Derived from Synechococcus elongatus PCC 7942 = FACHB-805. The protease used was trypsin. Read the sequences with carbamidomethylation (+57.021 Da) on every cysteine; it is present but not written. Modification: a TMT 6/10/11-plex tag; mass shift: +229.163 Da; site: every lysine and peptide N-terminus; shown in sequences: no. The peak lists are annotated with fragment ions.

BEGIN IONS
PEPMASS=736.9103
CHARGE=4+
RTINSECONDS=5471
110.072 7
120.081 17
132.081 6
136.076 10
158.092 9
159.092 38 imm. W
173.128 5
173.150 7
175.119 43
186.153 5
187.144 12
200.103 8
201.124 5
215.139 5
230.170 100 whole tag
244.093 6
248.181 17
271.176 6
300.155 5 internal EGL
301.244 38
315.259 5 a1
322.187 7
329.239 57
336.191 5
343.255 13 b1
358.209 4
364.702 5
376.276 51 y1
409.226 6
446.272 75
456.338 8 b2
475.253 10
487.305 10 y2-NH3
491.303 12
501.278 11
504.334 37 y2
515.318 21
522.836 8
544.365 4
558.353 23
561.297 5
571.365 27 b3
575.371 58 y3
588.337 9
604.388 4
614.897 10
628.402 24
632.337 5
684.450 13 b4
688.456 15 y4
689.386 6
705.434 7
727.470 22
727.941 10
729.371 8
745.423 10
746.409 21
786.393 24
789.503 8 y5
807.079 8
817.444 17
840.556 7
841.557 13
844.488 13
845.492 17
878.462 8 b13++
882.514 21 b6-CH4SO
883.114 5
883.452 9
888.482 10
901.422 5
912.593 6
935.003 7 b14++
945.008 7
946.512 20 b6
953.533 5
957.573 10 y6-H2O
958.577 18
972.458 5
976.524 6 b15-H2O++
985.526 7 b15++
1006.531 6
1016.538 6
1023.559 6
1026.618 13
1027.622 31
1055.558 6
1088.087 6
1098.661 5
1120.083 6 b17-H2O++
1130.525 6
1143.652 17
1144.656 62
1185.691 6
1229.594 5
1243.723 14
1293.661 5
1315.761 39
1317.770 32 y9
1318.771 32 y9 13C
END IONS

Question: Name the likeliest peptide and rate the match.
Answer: ILDLM(+15.99)DPEGLREQLTWTIAQK
Certainty: secure
Probably mixed in: VWLVLADASLR (2+, m/z 736.45): y1 175.119, y4 446.272, b2 515.318, y5 561.297, b3 628.402, y6 632.337, b4 727.470, y7 745.423, b5 840.556, y8 844.488, b7 1026.618, y10 1143.652